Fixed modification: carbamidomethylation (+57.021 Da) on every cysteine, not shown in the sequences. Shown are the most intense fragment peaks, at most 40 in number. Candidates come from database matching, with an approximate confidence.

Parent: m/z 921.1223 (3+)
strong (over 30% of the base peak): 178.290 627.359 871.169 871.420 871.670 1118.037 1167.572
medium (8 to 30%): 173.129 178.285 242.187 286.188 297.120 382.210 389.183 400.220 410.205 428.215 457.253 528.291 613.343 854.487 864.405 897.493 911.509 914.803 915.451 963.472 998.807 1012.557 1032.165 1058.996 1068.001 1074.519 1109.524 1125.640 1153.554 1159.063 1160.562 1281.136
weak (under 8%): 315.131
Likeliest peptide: EAGGIVSDFTGGHNYMLTGNIVAGNPR[Methyl]
Assignment confidence: 0.85
Modifications: methylation on R27 | Elemental formula: C119H185N35O39S | Calculated monoisotopic mass: 2760.3290 Da | Share of listed intensity explained: 45% | Source protein: Nus factor SuhB (suhB, P0ADG6) | Residues: 222-248 | Species: Escherichia coli | Order taken from the database: E1-A2, D8-M16, N20-I21, G24-N25, P26-R27
Peak assignments:
286.188,y2 +PR[Methyl]
457.253,y4 +GN
528.291,y5 +A
627.359,y6 +V
854.487,y8 +NI
911.509,y9 +G
1012.557,y10 +T
1125.640,y11 +L
1074.519,y20 2+
1118.037,y21 2+ +S
1167.572,y22 2+ +V
1281.136,y25 2+ +GGI
315.131,b4
428.215,b5 +I
1068.001,b21 2+
1109.524,y21-NH3 2+
1159.063,y22-NH3 2+
297.120,b4-H2O
410.205,b5-H2O
1058.996,b21-H2O 2+
400.220,a5
915.451,precursor-NH3 3+

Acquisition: Sample source (organism): Escherichia coli. Whole-cell cross-linking of E. coli, RpoB pull-down, digestion, peptide size-exclusion chromatography fractionation; LC-MS/MS on Orbitrap Fusion Lumos. Sample details: fraction: peptide SEC fraction 7. Digested with trypsin. Mass spectrometer Orbitrap Fusion Lumos, fragmentation HCD.